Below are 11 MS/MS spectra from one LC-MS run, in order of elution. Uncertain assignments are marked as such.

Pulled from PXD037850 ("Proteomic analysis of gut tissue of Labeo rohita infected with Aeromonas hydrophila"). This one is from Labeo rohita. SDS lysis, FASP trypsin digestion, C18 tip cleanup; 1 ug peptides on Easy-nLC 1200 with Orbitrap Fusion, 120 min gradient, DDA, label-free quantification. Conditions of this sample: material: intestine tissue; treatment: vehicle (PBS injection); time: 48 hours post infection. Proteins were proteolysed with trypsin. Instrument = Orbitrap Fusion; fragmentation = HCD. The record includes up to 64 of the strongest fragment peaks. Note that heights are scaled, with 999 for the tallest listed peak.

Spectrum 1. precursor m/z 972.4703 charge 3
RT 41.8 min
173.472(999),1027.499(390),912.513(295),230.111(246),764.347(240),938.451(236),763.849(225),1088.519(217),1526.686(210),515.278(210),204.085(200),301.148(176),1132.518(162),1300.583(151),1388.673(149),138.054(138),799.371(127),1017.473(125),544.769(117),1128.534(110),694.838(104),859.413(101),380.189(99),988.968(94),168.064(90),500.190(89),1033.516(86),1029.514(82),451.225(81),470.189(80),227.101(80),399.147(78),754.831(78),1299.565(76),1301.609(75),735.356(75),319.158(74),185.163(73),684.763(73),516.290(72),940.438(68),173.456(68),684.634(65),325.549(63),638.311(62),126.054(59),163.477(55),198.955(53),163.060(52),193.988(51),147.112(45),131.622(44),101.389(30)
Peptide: SAAAPPKEDAPPANAPEGDTPAEGSAPVGDK picked at isotope +1
Probability correct: 0.90
Modified residues: none | Share of listed intensity explained: 49%
Peak identities: 147.112 [y1], 319.158 [y3], 515.278 [y5], 859.413 [y9], 1027.499 [y11], 1128.534 [y12], 1300.583 [y14], 1526.686 [y16], 763.849 [y16 2+], 799.371 [y17 2+], 940.438 [y20 2+], 988.968 [y21 2+], 230.111 [b3], 301.148 [b4], 938.451 [b10], 1388.673 [b15], 694.838 [b15 2+], 754.831 [y16-H2O 2+], 380.189 [b5-H2O], 735.356 [b8-NH3], 227.101 [internal PE], 399.147 [internal PEGD], 451.225 [internal PPANA], 638.311 [internal PPKEDA], 764.347 [y16 2+ 13C]

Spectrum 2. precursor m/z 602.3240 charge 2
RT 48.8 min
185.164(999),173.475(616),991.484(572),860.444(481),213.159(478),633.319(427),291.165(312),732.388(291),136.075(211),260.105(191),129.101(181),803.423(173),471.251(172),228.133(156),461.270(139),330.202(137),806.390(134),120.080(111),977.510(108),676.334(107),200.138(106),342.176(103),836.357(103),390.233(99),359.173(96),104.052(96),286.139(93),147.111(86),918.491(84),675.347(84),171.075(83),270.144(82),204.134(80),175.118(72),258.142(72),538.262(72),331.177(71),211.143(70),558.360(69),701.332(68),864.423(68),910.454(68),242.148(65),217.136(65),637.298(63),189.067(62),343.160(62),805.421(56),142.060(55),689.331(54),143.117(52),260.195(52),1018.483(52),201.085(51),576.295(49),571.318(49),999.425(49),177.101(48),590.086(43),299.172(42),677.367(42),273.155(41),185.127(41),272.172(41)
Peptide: no peptide assigned

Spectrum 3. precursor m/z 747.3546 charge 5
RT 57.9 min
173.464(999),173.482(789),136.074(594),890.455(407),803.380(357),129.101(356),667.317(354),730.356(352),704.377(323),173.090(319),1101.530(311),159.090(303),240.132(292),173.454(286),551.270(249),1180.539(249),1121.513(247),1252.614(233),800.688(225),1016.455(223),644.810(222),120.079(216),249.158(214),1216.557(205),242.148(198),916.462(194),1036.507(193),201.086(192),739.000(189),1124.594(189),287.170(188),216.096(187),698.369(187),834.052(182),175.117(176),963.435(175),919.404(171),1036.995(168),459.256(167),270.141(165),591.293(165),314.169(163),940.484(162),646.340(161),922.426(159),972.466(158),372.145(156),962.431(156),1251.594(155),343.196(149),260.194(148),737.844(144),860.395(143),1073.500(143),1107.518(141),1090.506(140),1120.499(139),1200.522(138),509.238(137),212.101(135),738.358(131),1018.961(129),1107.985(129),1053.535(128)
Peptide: unidentified

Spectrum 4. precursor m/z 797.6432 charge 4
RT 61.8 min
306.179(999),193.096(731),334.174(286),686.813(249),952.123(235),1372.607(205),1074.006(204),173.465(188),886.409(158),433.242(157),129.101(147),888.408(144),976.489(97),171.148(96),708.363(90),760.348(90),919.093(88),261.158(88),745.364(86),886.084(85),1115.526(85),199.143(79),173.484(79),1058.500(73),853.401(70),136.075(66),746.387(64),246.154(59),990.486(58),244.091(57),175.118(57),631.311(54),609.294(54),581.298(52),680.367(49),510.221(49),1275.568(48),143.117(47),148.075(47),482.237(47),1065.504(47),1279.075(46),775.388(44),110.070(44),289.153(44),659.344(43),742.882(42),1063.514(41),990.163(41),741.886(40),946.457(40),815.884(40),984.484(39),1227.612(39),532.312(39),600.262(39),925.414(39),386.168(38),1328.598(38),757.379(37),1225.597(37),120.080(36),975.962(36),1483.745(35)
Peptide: (cam)-YIVVVTDGHPVTGYKEPC(cam)GGIQEAANEAR
Probability correct: 0.70
Alternative assignments: something else, 0.30
Peak identities: 175.118 [y1], 246.154 [y2], 631.311 [y6], 760.348 [y7], 888.408 [y8], 1058.500 [y10], 1115.526 [y11], 1275.568 [y12], 1372.607 [y13], 686.813 [y13 2+], 925.414 [y17 2+], 975.962 [y18 2+], 1074.006 [y20 2+], 1279.075 [y24 2+], 1328.598 [y25 2+], 886.084 [y25 3+], 919.093 [y26 3+], 952.123 [y27 3+], 334.174 [b2], 433.242 [b3], 532.312 [b4], 1065.504 [b19 2+], 984.484 [y9-NH3], 193.096 [a1], 306.179 [a2], 171.148 [internal VV-CO], 199.143 [internal VV], 244.091 [internal NE], 110.070 [imm. H], 136.075 [imm. Y]

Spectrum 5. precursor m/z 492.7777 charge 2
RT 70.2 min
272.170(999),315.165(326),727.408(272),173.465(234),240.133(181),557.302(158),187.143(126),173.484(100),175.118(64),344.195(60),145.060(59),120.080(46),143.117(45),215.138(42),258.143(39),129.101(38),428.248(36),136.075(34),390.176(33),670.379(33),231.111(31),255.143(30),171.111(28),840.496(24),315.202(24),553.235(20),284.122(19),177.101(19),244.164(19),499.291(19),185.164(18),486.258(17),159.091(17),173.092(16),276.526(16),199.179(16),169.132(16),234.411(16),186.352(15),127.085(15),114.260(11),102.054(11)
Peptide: (carb)-TIGIAVDPR
Probability correct: 0.90
Modified residues: carbamylation on the N-terminus | Precursor mass error: +0.9 ppm | Share of listed intensity explained: 70% | Species: Labeo rohita
Peak identities: 175.118 [y1], 272.170 [y2], 486.258 [y4], 557.302 [y5], 670.379 [y6], 727.408 [y7], 840.496 [y8], 145.060 [b1], 258.143 [b2], 315.165 [b3], 428.248 [b4], 499.291 [b5], 255.143 [y2-NH3], 240.133 [b2-H2O], 143.117 [internal IG-CO], 171.111 [internal IG]

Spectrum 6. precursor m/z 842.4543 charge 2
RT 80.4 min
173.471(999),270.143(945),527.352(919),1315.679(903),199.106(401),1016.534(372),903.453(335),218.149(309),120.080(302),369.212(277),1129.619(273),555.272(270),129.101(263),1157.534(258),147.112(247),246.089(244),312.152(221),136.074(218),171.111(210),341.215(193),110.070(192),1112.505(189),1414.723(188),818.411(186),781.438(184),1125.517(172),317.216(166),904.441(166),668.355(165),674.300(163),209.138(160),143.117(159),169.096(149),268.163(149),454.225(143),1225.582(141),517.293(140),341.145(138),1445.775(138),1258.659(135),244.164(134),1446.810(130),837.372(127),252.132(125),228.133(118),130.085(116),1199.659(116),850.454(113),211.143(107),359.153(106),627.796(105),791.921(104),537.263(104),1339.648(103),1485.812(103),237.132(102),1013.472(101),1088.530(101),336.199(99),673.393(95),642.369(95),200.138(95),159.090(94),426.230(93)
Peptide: AP(ox)AIGELLC(cam)TDPLVAK
Probability correct: 0.30
Alternative assignments: something else, 0.70
Peak identities: 147.112 [y1], 218.149 [y2], 317.216 [y3], 527.352 [y5], 642.369 [y6], 903.453 [y8], 1016.534 [y9], 1129.619 [y10], 1258.659 [y11], 1315.679 [y12], 369.212 [b4], 426.230 [b5], 555.272 [b6], 668.355 [b7], 781.438 [b8], 1157.534 [b11], 129.101 [y1-H2O], 130.085 [y1-NH3], 200.138 [y2-H2O], 537.263 [b6-H2O], 228.133 [a3], 341.215 [a4]

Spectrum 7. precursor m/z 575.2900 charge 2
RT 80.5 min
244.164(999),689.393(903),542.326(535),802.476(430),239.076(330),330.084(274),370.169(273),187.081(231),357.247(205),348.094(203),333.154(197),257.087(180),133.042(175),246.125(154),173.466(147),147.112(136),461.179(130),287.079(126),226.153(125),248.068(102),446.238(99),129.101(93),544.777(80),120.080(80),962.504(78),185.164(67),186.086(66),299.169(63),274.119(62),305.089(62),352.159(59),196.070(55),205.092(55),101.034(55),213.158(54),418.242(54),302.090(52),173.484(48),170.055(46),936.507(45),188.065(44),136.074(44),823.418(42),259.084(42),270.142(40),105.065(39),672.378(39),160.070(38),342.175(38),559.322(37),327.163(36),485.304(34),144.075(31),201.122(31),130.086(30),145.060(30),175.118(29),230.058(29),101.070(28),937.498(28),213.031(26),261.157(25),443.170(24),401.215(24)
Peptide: (carb)-GSC(cam)LFGQLPK
Probability correct: 0.90
Modified residues: carbamylation on the N-terminus and carbamidomethylation on C3 | Precursor mass error: +0.5 ppm | Share of listed intensity explained: 69%
Peak identities: 147.112 [y1], 244.164 [y2], 357.247 [y3], 485.304 [y4], 542.326 [y5], 689.393 [y6], 802.476 [y7], 962.504 [y8], 101.034 [b1], 188.065 [b2], 348.094 [b3], 461.179 [b4], 129.101 [y1-H2O], 130.086 [y1-NH3], 226.153 [y2-H2O], 170.055 [b2-H2O], 330.084 [b3-H2O], 443.170 [b4-H2O], 160.070 [a2], 186.086 [internal GQ], 230.058 [internal SC(cam)-H2O], 246.125 [internal C(cam)L-CO], 248.068 [internal SC(cam)], 261.157 [internal LF], 274.119 [internal C(cam)L], 299.169 [internal GQL], 333.154 [internal FGQ], 446.238 [internal LFGQ], 101.070 [imm. Q], 120.080 [imm. F], 133.042 [imm. C(cam)]

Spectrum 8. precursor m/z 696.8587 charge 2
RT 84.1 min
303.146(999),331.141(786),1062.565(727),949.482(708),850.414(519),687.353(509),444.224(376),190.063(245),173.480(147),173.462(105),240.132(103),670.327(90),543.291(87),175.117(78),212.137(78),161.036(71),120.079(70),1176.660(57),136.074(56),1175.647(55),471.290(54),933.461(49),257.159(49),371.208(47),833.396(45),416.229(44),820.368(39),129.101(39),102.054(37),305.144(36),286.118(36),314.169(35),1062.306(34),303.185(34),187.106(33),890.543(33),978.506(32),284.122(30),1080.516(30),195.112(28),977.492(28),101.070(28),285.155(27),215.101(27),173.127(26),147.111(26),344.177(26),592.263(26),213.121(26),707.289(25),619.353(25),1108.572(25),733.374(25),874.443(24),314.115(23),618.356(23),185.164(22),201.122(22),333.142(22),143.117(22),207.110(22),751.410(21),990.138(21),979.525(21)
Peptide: (cam)-C(cam)LIVYPWTQR
Probability correct: 0.75
Alternative assignments: something else, 0.25
Peak identities: 175.117 [y1], 687.353 [y5], 344.177 [y5 2+], 850.414 [y6], 949.482 [y7], 1062.565 [y8], 1175.647 [y9], 331.141 [b2], 444.224 [b3], 543.291 [b4], 670.327 [y5-NH3], 190.063 [a1], 303.146 [a2], 416.229 [a3], 101.070 [imm. Q], 136.074 [imm. Y], 1176.660 [y9 13C]

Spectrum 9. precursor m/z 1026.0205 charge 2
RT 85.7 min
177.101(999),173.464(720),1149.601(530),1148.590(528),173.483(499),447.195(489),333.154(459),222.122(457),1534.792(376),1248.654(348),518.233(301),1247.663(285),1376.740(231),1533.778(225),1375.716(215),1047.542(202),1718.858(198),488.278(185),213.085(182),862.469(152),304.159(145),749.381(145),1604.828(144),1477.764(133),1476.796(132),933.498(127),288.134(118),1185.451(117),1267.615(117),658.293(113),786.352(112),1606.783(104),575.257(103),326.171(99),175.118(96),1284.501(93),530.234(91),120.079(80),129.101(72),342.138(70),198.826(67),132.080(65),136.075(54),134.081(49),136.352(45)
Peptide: (cam)-FQNAGTQVTNALNFAIER
Probability correct: 0.70
Alternative assignments: something else, 0.30
Peak identities: 175.118 [y1], 304.159 [y2], 488.278 [y4], 749.381 [y6], 862.469 [y7], 933.498 [y8], 1047.542 [y9], 1148.590 [y10], 1247.663 [y11], 1375.716 [y12], 1476.796 [y13], 1533.778 [y14], 1604.828 [y15], 1718.858 [y16], 333.154 [b2], 447.195 [b3], 518.233 [b4], 575.257 [b5], 658.293 [b6-H2O], 786.352 [b7-H2O], 177.101 [a1], 120.079 [imm. F], 1149.601 [y10 13C], 1534.792 [y14 13C]

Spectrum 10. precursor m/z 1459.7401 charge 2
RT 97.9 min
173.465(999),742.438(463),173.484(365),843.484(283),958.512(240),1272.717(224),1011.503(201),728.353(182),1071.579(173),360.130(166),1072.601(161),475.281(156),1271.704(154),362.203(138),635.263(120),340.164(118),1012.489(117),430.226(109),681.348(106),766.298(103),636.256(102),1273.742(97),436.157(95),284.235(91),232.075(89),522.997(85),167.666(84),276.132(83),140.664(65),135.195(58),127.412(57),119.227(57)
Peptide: FQC(cam)AQMPN(deam)QVLESISIIDTPGILSGAK
Probability correct: 0.50
Alternative assignments: FQC(cam)AQMPNQVLESISIIDTPGILSGAK picked at isotope +1, 0.25; FQC(cam)AQMPNQ(deam)VLESISIIDTPGILSGAK, 0.10
Species: Labeo rohita
Peak identities, assuming the first: 362.203 [y4], 475.281 [y5], 742.438 [y8], 843.484 [y9], 958.512 [y10], 1071.579 [y11], 1271.704 [y13], 276.132 [b2], 436.157 [b3], 635.263 [b5], 766.298 [b6], 360.130 [internal QC(cam)A], 1272.717 [y13 13C]

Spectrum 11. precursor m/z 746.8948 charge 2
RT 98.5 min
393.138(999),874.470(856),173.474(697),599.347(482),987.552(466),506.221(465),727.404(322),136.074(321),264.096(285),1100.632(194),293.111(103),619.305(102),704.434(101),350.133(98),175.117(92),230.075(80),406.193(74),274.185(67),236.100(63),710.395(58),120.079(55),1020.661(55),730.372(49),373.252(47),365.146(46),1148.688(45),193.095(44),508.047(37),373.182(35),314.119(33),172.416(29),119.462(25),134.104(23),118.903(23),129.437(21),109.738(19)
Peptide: (carb)-GYELLFQPEVVR
Probability correct: 0.85
Alternative assignments: something else, 0.15
Modified residues: carbamylation on the N-terminus | Precursor mass error: +1.9 ppm | Share of listed intensity explained: 78%
Peak identities: 175.117 [y1], 274.185 [y2], 373.252 [y3], 599.347 [y5], 727.404 [y6], 874.470 [y7], 987.552 [y8], 1100.632 [y9], 264.096 [b2], 393.138 [b3], 506.221 [b4], 619.305 [b5], 236.100 [a2], 365.146 [a3], 293.111 [internal YE], 373.182 [internal FQP], 406.193 [internal YEL], 120.079 [imm. F], 136.074 [imm. Y]